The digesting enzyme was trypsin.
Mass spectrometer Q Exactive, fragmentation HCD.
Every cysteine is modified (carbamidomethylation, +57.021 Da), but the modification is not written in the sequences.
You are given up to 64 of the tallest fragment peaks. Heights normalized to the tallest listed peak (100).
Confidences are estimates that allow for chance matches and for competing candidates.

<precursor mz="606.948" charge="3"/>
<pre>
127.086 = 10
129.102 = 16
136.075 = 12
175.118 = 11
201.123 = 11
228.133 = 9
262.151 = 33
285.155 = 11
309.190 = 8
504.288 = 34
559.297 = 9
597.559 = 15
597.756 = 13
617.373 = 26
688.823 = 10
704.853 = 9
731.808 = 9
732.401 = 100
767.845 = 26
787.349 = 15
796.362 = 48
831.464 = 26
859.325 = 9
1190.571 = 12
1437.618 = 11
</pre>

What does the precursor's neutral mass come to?
Subtract 1.00728 from the m/z and multiply the result by 3: 1817.822 Da.

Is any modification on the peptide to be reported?
Yes, namely a diglycine remnant of ubiquitin on K14.

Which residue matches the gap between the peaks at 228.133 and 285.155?
Taking the difference yields 57.022, in agreement with glycine (G), residue mass 57.021.

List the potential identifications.
1. AGVGPSCDDEVDLK[GG]SR - confident, 99%

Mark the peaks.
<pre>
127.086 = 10 ?
129.102 = 16 ?
136.075 = 12 ?
175.118 = 11 y1+
201.123 = 11 ?
228.133 = 9 b3+
262.151 = 33 y2+
285.155 = 11 b4+
309.190 = 8 y4++
504.288 = 34 y3+
559.297 = 9 ?
597.559 = 15 ?
597.756 = 13 ?
617.373 = 26 y4+
688.823 = 10 ?
704.853 = 9 ?
731.808 = 9 ?
732.401 = 100 y5+
767.845 = 26 y12++
787.349 = 15 y13-H2O++
796.362 = 48 y13++
831.464 = 26 y6+
859.325 = 9 b9+
1190.571 = 12 y9+
1437.618 = 11 y11+
</pre>

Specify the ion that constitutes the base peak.
Ion: y5+. m/z: 732.401. Corresponds to the last 5 residues (DLKSR), charge 1+.

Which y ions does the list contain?
y1, y2, y3, y4, y5, y6, y9, y11, y12 and y13.